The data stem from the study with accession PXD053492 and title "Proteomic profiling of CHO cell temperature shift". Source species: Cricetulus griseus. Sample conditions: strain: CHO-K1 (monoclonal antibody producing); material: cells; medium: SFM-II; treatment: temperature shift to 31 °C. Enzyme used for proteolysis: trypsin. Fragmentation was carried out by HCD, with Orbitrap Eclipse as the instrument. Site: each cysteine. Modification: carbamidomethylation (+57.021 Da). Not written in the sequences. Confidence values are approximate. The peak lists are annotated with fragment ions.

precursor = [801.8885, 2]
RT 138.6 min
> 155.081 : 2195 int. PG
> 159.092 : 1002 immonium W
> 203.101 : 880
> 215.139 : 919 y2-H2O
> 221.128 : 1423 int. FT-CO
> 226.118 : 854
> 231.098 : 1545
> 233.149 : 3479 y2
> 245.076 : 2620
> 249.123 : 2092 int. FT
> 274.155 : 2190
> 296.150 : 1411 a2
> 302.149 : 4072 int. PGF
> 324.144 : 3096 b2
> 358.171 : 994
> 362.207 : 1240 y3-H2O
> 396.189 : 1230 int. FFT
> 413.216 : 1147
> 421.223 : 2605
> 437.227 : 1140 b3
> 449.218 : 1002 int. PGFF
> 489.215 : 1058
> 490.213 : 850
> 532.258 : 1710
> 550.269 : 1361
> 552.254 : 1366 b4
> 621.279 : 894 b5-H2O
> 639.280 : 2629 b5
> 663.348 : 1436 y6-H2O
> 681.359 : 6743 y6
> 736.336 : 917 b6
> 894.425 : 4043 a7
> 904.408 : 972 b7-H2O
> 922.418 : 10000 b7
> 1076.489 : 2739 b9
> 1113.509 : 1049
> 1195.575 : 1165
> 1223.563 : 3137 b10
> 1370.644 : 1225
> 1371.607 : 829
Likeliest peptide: HWLDSPWPGFFTL, probability 99%
Precursor mass error: -2.7 ppm
Share of listed intensity explained: 73%
Backbone bonds with an ion: 9 of 12
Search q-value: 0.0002
Observed mass: 1601.762 Da
Cleavage: one end was not made by the enzyme
Order not fixed by the main ion series: H1-W2, P8-G9, T12-L13